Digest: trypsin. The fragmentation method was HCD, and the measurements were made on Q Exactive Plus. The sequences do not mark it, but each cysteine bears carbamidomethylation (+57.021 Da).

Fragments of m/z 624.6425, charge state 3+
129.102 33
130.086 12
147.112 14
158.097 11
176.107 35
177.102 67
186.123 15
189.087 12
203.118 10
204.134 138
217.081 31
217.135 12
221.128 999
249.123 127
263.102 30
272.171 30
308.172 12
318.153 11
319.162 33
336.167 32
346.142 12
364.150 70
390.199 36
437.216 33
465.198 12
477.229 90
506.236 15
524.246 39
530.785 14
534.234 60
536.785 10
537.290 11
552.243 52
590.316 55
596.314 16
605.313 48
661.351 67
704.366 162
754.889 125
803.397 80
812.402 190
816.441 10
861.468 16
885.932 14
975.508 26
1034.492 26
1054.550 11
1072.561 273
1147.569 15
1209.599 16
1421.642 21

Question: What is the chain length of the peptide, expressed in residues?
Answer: It contains 18 residues.

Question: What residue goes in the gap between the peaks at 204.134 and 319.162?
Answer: Subtraction gives 115.028, which matches the residue mass of aspartate (D) (115.027).

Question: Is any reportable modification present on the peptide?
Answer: Nope.

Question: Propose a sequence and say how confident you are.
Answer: TFDTPTHPNSLALSADGK, high

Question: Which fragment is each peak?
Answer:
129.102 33 y1-H2O+
130.086 12 y1-NH3+
147.112 14 y1+
158.097 11 none
176.107 35 none
177.102 67 none
186.123 15 y2-H2O+
189.087 12 DT-CO internal
203.118 10 none
204.134 138 y2+
217.081 31 DT internal
217.135 12 none
221.128 999 a2+
249.123 127 b2+
263.102 30 FD internal
272.171 30 none
308.172 12 none
318.153 11 none
319.162 33 y3+
336.167 32 PTH internal
346.142 12 b3-H2O+
364.150 70 b3+
390.199 36 y4+
437.216 33 TPTH internal
465.198 12 b4+
477.229 90 y5+
506.236 15 none
524.246 39 none
530.785 14 none
534.234 60 none
536.785 10 y11++
537.290 11 y11++ iso1
552.243 52 none
590.316 55 y6+
596.314 16 y12-H2O++
605.313 48 y12++
661.351 67 y7+
704.366 162 y14++
754.889 125 y15++
803.397 80 y16-H2O++
812.402 190 y16++
816.441 10 none
861.468 16 y9+
885.932 14 y17++
975.508 26 y10+
1034.492 26 none
1054.550 11 y11-H2O+
1072.561 273 y11+
1147.569 15 none
1209.599 16 none
1421.642 21 none

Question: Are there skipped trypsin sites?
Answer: It has none.

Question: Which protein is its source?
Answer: Uncharacterized protein YncE (yncE, Q8X9X2), residues 309 to 326.